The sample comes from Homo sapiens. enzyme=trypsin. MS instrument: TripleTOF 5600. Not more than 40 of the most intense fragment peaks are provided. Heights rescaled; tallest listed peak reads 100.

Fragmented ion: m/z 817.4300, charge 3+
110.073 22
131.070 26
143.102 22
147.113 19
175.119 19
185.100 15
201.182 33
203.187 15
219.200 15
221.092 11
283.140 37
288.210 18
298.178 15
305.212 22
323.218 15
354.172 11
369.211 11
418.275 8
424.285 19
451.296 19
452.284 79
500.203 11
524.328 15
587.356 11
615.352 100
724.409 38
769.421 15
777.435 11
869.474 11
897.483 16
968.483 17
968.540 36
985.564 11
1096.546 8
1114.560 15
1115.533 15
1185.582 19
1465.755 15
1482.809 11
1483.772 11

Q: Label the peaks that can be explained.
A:
  175.119 y(1) +R
  524.328 y(4) +HVL
  724.409 y(6) +AE
  1114.560 y(9) +ENF
  1185.582 y(10) +A
  452.284 b(1) +[iTRAQ8plex]-F
  615.352 b(2) +Y
  769.421 b(4) +PG
  897.483 b(5) +Q
  1465.755 b(11)
  968.483 y(8)-NH3
  1096.546 y(9)-H2O
  424.285 a(1)
  587.356 a(2)
  283.140 int. PGQ
  298.178 int. PSL
  369.211 int. APSL
  110.073 Imm-H
  305.212 tag ion

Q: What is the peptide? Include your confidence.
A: [iTRAQ8plex]-FYPGQAPSLAENFAEHVLR
Estimated probability: 0.99

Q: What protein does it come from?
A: Mitochondrial chaperone BCS1 (BCS1L, Q9Y276), residues 368 to 386.